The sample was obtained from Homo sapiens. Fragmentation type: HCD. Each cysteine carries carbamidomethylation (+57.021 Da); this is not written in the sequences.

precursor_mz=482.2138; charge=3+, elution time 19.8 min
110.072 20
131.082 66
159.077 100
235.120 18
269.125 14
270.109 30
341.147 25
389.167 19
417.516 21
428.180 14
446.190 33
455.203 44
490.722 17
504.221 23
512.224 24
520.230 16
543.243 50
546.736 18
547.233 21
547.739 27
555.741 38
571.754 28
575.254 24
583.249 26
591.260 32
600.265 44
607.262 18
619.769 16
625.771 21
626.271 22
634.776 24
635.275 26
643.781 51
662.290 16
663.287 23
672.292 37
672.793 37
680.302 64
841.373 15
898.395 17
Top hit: TGSGGPGNHPHGPDAS (high, 99%)
Calculated monoisotopic mass: 1443.6127 Da
Precursor mass error: +4.7 ppm
Taxon: Homo sapiens
Measured neutral mass: 1443.620 Da
Residues whose order the peaks leave open: P6-H9, P13-D14, A15-S16
Assigned peaks: {"110.072": "H immonium", "131.082": "a2", "159.077": "b2", "235.120": "int(HP)", "269.125": "int(PGN)", "270.109": "int(GPD)", "341.147": "int(GPDA)", "389.167": "y4", "428.180": "y5-18", "446.190": "y5", "504.221": "int(PHGPD)", "543.243": "y11^2+", "571.754": "y12^2+", "583.249": "y6", "591.260": "y13-18^2+", "600.265": "y13^2+", "625.771": "b14-18^2+", "626.271": "b14-18^2+ isotope", "634.776": "b14^2+", "635.275": "b14^2+ isotope", "643.781": "y14^2+", "662.290": "y7-18", "663.287": "y15-18^2+", "672.292": "y15^2+", "672.793": "y15^2+ isotope", "680.302": "y7"}